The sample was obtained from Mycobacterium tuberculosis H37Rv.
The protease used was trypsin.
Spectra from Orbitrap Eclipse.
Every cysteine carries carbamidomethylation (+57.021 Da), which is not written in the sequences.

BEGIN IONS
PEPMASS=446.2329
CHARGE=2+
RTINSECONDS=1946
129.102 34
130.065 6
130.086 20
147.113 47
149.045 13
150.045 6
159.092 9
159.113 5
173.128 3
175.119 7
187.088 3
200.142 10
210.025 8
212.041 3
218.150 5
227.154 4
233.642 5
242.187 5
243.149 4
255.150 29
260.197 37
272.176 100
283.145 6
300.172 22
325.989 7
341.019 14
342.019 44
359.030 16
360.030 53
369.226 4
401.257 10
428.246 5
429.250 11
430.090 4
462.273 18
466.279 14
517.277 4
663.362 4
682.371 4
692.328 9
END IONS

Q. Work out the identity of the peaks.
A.
| m/z | ion |
|---|---|
| 147.11 | y1 |
| 218.15 | y2 |
| 462.27 | y4 |
| 692.33 | y6 |
| 200.14 | b2 |
| 129.10 | y1-H2O |
| 130.09 | y1-NH3 |

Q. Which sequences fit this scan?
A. AKDDPFAK
Confidence: 0.99
Also possible: none

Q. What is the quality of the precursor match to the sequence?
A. Compared with the calculated m/z (446.2322), the error amounts to +1.6 ppm.